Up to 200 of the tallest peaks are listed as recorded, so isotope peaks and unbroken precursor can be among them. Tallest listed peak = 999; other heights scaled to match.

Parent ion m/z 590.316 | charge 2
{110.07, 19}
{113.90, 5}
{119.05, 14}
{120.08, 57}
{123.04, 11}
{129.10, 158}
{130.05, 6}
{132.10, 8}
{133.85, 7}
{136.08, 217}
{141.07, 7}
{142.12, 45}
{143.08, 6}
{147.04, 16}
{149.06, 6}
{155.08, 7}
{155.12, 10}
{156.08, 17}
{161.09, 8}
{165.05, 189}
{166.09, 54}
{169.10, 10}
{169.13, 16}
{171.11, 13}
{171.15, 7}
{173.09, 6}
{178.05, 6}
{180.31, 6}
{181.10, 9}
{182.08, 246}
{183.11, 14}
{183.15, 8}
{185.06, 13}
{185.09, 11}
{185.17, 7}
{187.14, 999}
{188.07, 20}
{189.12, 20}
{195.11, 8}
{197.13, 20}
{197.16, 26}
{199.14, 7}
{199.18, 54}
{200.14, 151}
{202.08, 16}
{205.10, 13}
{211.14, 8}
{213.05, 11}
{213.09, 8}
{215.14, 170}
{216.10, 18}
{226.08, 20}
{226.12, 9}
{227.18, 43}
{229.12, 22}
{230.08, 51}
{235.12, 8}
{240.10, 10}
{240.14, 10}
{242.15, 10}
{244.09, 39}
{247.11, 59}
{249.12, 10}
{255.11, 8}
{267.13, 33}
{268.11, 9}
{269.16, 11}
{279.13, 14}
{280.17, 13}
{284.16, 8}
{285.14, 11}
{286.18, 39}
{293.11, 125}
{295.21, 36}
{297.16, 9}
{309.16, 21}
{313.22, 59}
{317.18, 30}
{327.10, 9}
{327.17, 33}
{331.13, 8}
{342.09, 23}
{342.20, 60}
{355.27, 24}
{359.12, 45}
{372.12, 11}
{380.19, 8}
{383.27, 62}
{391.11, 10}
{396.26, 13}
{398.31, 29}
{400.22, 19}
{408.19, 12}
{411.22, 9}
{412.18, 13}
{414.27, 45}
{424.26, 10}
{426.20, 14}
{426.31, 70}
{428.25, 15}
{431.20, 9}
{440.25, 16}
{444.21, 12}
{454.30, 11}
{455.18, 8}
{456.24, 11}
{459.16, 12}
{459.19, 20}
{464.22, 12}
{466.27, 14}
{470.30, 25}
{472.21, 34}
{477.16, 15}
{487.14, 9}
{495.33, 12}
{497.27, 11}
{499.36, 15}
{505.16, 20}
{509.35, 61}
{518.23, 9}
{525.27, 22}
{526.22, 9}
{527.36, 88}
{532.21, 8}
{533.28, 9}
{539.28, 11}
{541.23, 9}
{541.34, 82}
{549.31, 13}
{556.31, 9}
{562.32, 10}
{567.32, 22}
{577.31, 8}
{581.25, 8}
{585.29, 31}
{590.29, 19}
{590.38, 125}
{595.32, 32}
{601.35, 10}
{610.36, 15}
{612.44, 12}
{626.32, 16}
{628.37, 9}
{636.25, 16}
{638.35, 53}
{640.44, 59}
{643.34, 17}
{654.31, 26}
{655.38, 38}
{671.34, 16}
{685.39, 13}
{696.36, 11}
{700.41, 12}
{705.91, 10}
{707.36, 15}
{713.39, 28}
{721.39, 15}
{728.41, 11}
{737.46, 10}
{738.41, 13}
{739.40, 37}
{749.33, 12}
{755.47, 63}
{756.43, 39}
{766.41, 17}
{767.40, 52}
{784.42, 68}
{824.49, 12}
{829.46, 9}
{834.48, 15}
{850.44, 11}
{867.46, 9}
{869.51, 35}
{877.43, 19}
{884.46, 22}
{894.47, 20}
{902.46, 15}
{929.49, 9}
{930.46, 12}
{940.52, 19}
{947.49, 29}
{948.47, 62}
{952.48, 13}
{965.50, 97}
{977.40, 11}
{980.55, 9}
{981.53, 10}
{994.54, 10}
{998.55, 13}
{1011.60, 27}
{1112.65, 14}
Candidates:
#1 TIAKLIDNEY - 0.99
Calculated mass: 1178.6183 Da
Share of listed intensity explained: 53%
Organism: Caenorhabditis elegans
Precursor neutral mass: 1178.617 Da
Residues the ladder does not order: T1-I2
Fragment matches:
187.14 a2
182.08 y1
136.08 Y immonium
215.14 b2
200.14 int AK
293.11 y2-H2O
965.50 y8
527.36 b5
426.31 int IAKL
755.47 b7
948.47 y8-NH3
509.35 b5-H2O
342.20 int LID
640.44 b6
313.22 int IAK
199.18 int LI-CO
230.08 int DN
359.12 int DNE
414.27 b4
227.18 int LI
286.18 b3
244.09 int NE
869.51 b8
472.21 int IDNE
947.49 y8-H2O
470.30 int KLID
355.27 int KLI
229.12 int ID
226.08 int NE-H2O
197.13 b2-H2O
894.47 y7
877.43 y7-NH3
216.10 int NE-CO
202.08 int DN-CO
636.25 y5-NH3
499.36 a5
998.55 b9
396.26 b4-H2O
612.44 a6
749.33 y6-NH3
981.53 b9-NH3
737.46 b7-H2O
980.55 b9-H2O

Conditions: This one is from Caenorhabditis elegans. The sample: strain: syp-4::ha(ie29); gfp::cosa-1(meIs8); genotype: HA-tagged SYP-4, GFP-tagged COSA-1; material: meiotic nuclei from germline; time: young adult (48 hours after L1); medium: peptone-enriched nematode growth medium with E. coli OP50; treatment: bait: anti-HA antibody (SYP-4::HA); extract: anti-HA immunoprecipitation, in-gel digestion. Digestion protease: chymotrypsin.